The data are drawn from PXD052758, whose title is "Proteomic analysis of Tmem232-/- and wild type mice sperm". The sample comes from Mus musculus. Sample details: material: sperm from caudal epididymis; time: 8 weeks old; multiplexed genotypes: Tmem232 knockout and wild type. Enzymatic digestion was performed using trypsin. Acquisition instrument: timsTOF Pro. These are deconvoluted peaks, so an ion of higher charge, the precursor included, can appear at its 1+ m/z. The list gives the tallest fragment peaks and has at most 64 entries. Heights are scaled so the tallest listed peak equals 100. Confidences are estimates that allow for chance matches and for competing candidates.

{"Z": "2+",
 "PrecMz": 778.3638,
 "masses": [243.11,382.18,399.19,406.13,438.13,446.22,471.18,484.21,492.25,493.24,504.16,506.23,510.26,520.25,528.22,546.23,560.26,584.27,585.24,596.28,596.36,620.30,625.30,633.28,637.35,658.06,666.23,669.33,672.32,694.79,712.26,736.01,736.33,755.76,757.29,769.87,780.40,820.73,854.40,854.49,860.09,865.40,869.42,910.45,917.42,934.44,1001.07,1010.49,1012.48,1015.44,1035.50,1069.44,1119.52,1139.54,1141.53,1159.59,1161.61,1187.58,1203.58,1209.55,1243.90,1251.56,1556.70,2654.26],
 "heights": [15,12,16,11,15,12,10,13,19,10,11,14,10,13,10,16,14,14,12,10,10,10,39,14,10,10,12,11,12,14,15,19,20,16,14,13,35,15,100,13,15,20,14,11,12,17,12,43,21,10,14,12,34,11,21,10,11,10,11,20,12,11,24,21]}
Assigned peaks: 510.26: y4 | 625.30: y5 | 854.40: y7 | 1010.49: y9 | 1139.54: y10 | 546.23: b5 | 492.25: y4-H2O | 493.24: y4-NH3 | 736.33: y6-NH3 | 1209.55: y11-NH3 | 399.19: b4-H2O | 528.22: b5-H2O | 585.24: b6-H2O
First choice: LDTSEGVTQDTFSR
Estimated probability: 0.90
Modified residues: none
Chemical formula: C64H102N18O27
Calculated monoisotopic mass: 1554.7162 Da
Explained intensity: 31%
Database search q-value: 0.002
Neutral mass: 1554.713 Da